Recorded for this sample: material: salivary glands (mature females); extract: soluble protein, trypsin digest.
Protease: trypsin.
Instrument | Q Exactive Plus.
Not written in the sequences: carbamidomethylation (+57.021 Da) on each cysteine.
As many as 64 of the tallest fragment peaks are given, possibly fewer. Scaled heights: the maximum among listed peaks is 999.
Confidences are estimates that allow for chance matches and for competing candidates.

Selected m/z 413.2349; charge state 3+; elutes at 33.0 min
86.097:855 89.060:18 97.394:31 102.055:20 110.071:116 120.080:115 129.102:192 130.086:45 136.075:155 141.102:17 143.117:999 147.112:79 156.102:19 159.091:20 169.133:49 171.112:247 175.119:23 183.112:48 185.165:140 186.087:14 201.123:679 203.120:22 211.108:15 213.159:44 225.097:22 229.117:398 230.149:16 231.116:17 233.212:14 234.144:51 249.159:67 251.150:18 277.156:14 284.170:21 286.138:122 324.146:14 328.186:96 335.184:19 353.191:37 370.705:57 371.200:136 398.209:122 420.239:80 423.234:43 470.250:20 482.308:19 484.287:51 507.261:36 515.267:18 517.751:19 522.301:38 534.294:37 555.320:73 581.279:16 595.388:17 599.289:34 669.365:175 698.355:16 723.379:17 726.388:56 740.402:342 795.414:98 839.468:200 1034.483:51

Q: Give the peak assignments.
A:
y1: 147.112
y2: 234.144
y3: 371.200
y4: 484.287
y5: 555.320
y6: 669.365
y6^2+: 335.184
y7: 740.402
y7^2+: 370.705
y8: 839.468
y8^2+: 420.239
y10^2+: 534.294
b2: 171.112
b3: 286.138
y1-H2O: 129.102
y1-NH3: 130.086
y3-H2O: 353.191
y7-NH3: 723.379
a2: 143.117
int IV-CO: 185.165
int AN: 186.087
int IV: 213.159
int HS: 225.097
int LH: 251.150
immonium L/I: 86.097
immonium H: 110.071

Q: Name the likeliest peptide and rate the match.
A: GLDIVANALHSK
Conf.: confident, 99%
Looks chimeric with: VEVLPVEWHK, charge 3, m/z 412.56; its peaks: b2 229.117, y2 284.170, b3 328.186, y3 470.250, y4 599.289, y5 698.355, y6 795.414